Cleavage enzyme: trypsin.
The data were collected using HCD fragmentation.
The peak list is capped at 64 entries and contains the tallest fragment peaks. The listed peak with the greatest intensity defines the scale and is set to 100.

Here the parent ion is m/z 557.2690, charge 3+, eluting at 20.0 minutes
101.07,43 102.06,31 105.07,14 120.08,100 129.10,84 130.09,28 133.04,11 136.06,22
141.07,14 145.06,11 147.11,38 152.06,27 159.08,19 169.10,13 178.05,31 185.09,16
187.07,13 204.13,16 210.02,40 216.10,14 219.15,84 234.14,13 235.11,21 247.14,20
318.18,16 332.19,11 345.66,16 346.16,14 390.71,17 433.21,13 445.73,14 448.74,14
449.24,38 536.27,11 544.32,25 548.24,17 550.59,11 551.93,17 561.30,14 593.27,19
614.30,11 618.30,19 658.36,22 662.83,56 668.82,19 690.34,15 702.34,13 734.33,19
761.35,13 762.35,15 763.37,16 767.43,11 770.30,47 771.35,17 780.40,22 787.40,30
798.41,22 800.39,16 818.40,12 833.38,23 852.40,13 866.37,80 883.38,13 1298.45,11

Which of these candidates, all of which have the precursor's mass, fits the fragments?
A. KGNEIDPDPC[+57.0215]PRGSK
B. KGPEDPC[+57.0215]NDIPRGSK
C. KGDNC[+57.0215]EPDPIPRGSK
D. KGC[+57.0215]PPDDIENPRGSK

The answer is D. Count the b and y ions that match: 5 for A, 5 for B, 5 for C and 11 for D.

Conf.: 0.99
Annotation: 129.10 y1-H2O; 866.37 b8-NH3; 662.83 y12(2+); 770.30 b7; 147.11 y1; 102.06 Imm-E; 787.40 y7; 130.09 y1-NH3; 544.32 y5; 658.36 y6; 734.33 y13-NH3(2+); 771.35 y14(2+); 762.35 b14(2+); 346.16 b3; 234.14 y2; 169.10 b2-NH3; 433.21 b8-H2O(2+); 133.04 Imm-C(cam); 614.30 y11(2+)